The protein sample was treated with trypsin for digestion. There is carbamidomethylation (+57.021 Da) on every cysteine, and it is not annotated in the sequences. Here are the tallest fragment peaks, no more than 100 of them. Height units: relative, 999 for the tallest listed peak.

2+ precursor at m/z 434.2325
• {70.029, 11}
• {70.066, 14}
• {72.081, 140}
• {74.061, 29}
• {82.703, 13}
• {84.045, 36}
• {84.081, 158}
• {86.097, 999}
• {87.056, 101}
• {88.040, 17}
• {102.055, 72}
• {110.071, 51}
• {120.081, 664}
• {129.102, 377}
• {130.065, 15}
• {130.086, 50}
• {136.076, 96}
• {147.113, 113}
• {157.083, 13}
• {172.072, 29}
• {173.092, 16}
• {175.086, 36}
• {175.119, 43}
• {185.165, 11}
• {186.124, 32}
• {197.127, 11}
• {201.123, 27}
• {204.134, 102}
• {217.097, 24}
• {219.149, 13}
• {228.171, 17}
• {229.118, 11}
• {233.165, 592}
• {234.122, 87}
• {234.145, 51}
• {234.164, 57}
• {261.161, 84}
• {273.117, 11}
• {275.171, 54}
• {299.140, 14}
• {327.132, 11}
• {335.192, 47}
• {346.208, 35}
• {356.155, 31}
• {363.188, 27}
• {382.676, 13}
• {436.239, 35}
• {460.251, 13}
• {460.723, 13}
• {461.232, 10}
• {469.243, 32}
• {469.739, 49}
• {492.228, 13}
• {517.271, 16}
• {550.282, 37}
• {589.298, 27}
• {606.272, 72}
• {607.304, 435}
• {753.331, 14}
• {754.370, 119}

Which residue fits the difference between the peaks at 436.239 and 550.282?
Taking the difference yields 114.043, in agreement with asparagine (N), residue mass 114.043.

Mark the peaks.
immonium T: 74.061
immonium K-NH3: 84.081
immonium L/I: 86.097
immonium N: 87.056
immonium F: 120.081
y1-H2O: 129.102
y1-NH3: 130.086
y1: 147.113
int GN: 172.072
a2: 233.165
y2: 234.145
b2: 261.161
int GNT: 273.117
y3: 335.192
y4: 436.239
y5: 550.282
y6-H2O: 589.298
y6: 607.304
y7: 754.370

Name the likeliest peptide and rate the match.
{"LFGNTTSK": "firm, 99%"}